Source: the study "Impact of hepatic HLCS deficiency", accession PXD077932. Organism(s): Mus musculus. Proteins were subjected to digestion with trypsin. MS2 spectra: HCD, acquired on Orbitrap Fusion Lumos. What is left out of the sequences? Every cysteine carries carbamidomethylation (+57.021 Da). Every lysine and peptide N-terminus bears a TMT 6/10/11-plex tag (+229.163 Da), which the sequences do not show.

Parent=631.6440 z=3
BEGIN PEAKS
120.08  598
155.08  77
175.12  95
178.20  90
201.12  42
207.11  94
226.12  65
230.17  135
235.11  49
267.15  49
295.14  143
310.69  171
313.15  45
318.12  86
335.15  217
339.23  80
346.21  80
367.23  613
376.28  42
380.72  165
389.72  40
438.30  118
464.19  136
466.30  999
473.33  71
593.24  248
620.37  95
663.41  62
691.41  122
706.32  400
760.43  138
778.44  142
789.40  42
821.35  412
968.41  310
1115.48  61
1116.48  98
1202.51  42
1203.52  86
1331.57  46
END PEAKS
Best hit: HVPGASFFDIEECR
P(correct): 99%
PTMs: only the fixed ones | Molecular formula: C81[13C]4H126N21[15N]O25S | Calculated monoisotopic mass: 1891.9090 Da | Precursor error: +0.6 ppm | Matched intensity: 89% | Bonds covered: 12 of 13 | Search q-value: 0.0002 | Protein match: Thiosulfate sulfurtransferase (Tst, P52196) | Residues: 52-65 | Measured neutral mass: 1891.910 Da
Ion assignments:
120.08 → immonium F
155.08 → int. PG
175.12 → y(1)
207.11 → int. SF-28
226.12 → int. PGA
230.17 → intact tag
235.11 → int. SF
310.69 → b(4)^2+
313.15 → int. PGAS
318.12 → y(2)-17
335.15 → y(2)
339.23 → a(1)
346.21 → b(5)^2+
367.23 → b(1)
380.72 → b(6)-18^2+
389.72 → b(6)^2+
438.30 → a(2)
464.19 → y(3)
466.30 → b(2)
593.24 → y(4)
620.37 → b(4)
663.41 → a(5)
691.41 → b(5)
706.32 → y(5)
760.43 → b(6)-18
778.44 → b(6)
821.35 → y(6)
968.41 → y(7)
1115.48 → y(8)
1202.51 → y(9)